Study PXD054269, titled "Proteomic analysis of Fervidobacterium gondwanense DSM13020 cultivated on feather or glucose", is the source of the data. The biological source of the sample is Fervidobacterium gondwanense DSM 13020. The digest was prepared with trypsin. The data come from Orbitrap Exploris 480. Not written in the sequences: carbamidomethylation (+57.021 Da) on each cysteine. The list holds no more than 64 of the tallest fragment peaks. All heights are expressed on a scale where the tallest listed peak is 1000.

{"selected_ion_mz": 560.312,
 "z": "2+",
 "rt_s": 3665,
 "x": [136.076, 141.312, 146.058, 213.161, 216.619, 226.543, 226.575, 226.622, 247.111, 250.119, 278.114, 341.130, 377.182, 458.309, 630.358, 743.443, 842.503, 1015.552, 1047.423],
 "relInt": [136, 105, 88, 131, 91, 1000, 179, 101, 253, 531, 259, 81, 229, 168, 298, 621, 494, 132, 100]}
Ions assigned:
m/z 458.309: y4
m/z 630.358: y6
m/z 743.443: y7
m/z 842.503: y8
m/z 278.114: b2
m/z 377.182: b3
m/z 250.119: a2
m/z 213.161: int. VI
m/z 136.076: imm Y
Top hit: NYVIGDIVAR
Conf.: highly likely, 90%
Modified residues: none | Calculated monoisotopic mass: 1118.6084 Da | Intensity explained: 57% | Backbone bonds with an ion: 4 of 9 | Protein's organism: Fervidobacterium gondwanense | Neutral mass: 1118.609 Da